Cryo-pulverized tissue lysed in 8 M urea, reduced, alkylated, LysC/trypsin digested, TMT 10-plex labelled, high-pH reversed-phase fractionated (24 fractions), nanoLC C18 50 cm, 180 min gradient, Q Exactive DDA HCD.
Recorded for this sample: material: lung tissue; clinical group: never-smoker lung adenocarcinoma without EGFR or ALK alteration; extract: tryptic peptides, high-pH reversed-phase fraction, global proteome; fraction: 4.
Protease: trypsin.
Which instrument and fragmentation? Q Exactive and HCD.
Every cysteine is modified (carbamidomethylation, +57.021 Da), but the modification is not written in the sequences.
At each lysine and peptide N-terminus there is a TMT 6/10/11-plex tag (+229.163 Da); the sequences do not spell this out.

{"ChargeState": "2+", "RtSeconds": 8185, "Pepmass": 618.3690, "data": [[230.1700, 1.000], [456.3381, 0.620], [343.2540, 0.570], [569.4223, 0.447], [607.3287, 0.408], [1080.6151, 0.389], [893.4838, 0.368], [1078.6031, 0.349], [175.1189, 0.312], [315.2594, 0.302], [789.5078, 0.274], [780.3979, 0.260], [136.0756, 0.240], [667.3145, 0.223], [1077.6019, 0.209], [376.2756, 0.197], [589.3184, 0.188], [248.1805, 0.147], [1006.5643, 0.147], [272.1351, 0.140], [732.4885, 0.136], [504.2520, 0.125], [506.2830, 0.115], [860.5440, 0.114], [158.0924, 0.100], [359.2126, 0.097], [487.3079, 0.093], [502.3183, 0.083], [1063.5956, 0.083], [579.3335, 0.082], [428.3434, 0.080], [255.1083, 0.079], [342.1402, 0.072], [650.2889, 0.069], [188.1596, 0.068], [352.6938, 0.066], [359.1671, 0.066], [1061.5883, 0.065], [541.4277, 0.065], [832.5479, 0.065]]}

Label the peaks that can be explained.
- imm(Y), 136.08
- y1-17, 158.09
- y1, 175.12
- intact tag, 230.17
- y2-17, 272.14
- a1, 315.26
- b1, 343.25
- y3-17, 359.17
- a2, 428.34
- b2, 456.34
- y5, 504.25
- a3, 541.43
- b3, 569.42
- y6-17, 650.29
- y6, 667.31
- b4, 732.49
- y7, 780.40
- b5, 789.51
- a6, 832.55
- b6, 860.54
- y8, 893.48

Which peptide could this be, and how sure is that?
LLIYGASNR (0.99)